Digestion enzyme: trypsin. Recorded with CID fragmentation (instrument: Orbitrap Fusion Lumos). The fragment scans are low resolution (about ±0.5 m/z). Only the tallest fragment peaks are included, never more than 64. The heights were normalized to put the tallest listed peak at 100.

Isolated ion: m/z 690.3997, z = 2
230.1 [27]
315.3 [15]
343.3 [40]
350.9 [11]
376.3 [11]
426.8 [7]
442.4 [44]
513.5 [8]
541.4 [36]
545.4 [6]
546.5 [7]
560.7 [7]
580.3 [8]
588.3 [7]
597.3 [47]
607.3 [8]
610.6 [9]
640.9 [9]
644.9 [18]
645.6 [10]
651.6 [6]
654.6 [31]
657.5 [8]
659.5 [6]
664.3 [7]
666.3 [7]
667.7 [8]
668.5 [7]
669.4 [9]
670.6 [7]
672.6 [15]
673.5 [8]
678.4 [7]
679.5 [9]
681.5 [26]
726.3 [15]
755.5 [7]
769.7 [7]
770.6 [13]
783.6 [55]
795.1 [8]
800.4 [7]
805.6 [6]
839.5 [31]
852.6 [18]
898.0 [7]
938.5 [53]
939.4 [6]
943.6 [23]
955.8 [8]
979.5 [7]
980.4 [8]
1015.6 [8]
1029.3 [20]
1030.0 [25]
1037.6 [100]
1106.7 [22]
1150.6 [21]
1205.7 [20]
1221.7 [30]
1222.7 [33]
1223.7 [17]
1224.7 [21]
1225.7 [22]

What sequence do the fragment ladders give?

Neutral precursor mass: 1378.785 Da, from m/z 690.3997 at charge 2+.

y series, read from the C-terminus, starting from water plus a proton (19.018):
y? 597.3: +578.3 = a stretch of undetermined residues
y? 726.3: +129.0 = E
y? 839.5: +113.2 = L/I
y? 938.5: +99.0 = V
y? 1037.6: +99.1 = V
What remains between the final y ion and the whole peptide (MH+)? 342.2 = L/I with the terminal +229.16

The b ladder begins at 1.007 (a proton) and is read from the N-terminus:
b1 343.3: +342.3 = L/I with the terminal +229.16
b2 442.4: +99.1 = V
b3 541.4: +99.0 = V
b4 654.6: +113.2 = L/I
b5 783.6: +129.0 = E
b6 943.6: +160.0 = C(+57.02)
b7 1106.7: +163.1 = Y
b8 1205.7: +99.0 = V
From the end of the b ladder to the whole peptide (MH+, less water): 156.1 = R

Match: [TMT6plex]-LVVLEC[Carbamidomethyl]YVR, calculated mass 1378.785 Da. Telling L from I takes more than these masses.

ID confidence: confident
Assigned peaks:
- 315.3: a1
- 343.3: b1
- 442.4: b2
- 513.5: a3
- 541.4: b3
- 580.3: y4-17
- 597.3: y4
- 654.6: b4
- 681.5: prec-18(2+)
- 726.3: y5
- 755.5: a5
- 783.6: b5
- 839.5: y6
- 938.5: y7
- 939.4: y7 13C
- 943.6: b6
- 1037.6: y8
- 1106.7: b7
- 1205.7: b8